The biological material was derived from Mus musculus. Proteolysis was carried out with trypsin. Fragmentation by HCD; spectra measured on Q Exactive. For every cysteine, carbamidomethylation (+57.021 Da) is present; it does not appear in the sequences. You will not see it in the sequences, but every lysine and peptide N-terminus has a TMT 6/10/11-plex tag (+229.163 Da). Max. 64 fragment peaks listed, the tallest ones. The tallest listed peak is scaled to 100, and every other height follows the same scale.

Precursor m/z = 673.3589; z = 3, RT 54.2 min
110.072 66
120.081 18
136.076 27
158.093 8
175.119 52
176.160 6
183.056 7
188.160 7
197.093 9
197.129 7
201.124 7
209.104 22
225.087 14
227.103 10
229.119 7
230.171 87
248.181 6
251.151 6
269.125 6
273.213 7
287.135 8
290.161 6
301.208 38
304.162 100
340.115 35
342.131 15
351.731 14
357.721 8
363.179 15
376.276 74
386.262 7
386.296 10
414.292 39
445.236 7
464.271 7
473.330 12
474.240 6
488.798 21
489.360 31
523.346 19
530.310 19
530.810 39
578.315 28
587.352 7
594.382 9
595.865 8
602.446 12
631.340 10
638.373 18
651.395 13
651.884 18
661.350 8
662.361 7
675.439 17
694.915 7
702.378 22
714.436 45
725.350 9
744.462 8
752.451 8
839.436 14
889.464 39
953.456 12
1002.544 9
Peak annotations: y_1 +R 175.119, y_2 +E 304.162, y_5 +VID 631.340, y_6 +A 702.378, y_7 +H 839.436, b_1 +A 301.208, b_2 +Y 464.271, b_3 +N 578.315, b_4 +M[Oxidation] 725.350, b_6 +LD 953.456, y_1-NH3 158.093, y_2-NH3 287.135, b_4-CH4SO 661.350, b_6-CH4SO 889.464, b_7-CH4SO 1002.544, a_1 273.213, imm H 110.072, imm Y 136.076, intact tag 230.171
Candidate: AYNM[Oxidation]LDIIHAVIDER (confidence 99%)
PTMs: oxidation on M4 | Calculated mass: 2017.0506 Da | Precursor error: +2.1 ppm | Share of listed intensity explained: 44% | Bond coverage: 10 of 14 | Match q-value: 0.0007 | Protein: Propionyl-CoA carboxylase beta chain, mitochondrial (Pccb, Q99MN9) | Protein positions: 315-329 | Observed mass: 2017.055 Da